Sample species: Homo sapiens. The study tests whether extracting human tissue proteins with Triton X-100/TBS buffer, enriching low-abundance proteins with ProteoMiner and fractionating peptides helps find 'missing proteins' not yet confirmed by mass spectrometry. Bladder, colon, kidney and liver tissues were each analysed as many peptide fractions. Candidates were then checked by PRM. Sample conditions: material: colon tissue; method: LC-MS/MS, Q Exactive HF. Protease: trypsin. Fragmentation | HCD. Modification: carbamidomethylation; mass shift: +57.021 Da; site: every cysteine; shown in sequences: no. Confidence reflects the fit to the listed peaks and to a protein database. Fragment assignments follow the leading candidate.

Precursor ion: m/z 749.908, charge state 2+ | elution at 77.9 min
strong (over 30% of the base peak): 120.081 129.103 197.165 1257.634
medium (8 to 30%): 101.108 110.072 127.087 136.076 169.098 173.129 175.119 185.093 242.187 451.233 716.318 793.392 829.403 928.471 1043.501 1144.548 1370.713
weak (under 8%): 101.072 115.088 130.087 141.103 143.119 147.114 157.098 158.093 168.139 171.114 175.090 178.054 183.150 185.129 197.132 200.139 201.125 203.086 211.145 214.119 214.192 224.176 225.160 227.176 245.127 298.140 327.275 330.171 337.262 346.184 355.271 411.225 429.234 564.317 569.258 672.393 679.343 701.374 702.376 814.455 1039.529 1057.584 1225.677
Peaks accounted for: 175.119 is y1 +R, 716.318 is y5, 829.403 is y6 +L, 928.471 is y7 +V, 1043.501 is y8 +D, 1144.548 is y9 +T, 1257.634 is y10 +L, 1370.713 is y11 +I, 242.187 is b2 +KI, 355.271 is b3 +L, 158.093 is y1-NH3, 224.176 is b2-H2O, 225.160 is b2-NH3, 337.262 is b3-H2O, 101.108 is a1, 214.192 is a2, 327.275 is a3, 227.176 is internal IL, 429.234 is internal LTDV, 120.081 is imm(F), 136.076 is imm(Y)
Proposed peptide: KILTDVLFCYAR, 99%
PTMs: only the fixed ones; Molecular formula: C69H111N17O18S; Monoisotopic mass: 1497.8014 Da; Bonds covered: 8 of 11; Protein's organism: Homo sapiens; Measured neutral mass: 1497.801 Da